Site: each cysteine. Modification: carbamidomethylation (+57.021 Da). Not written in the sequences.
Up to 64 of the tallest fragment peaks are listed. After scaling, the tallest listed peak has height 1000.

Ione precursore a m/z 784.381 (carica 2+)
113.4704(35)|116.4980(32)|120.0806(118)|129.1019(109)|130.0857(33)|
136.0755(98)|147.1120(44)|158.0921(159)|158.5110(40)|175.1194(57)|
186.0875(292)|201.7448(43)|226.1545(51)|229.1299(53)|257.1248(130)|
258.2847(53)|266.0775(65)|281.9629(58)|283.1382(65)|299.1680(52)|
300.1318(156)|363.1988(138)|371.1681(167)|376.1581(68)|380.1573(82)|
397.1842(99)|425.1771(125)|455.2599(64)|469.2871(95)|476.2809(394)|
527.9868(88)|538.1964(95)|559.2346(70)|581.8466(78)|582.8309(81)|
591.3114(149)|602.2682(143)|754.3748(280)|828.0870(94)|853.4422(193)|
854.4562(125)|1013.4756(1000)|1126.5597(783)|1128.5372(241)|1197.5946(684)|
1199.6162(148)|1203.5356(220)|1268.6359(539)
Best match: NANAALCVYDITSR
ID confidence: very strong
Also possible: none
Chemical formula: C65H106N20O23S | Matched intensity: 68% | Cleavages seen: 11 of 13 | From protein: Rab family GTPase (YPT52, A0A1D8PFT9) | Protein positions: 86-99 | Organism: Candida albicans | Neutral mass: 1566.747 Da
Peak assignments:
mz,ion
175.1194,y1
363.1988,y3
476.2809,y4
591.3114,y5
754.3748,y6
853.4422,y7
1013.4756,y8
1126.5597,y9
1197.5946,y10
1268.6359,y11
186.0875,b2
300.1318,b3
371.1681,b4
425.1771,b5-NH3
158.0921,a2
257.1248,int(ANA)
538.1964,int(CVYD)
136.0755,immonium Y

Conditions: Taxon: Candida albicans. Sample conditions: strain: T0; genotype: wild type; material: cells; medium: YPD; time: exponential phase (OD 1.0-1.5). Digested with trypsin. Instrument: Q Exactive.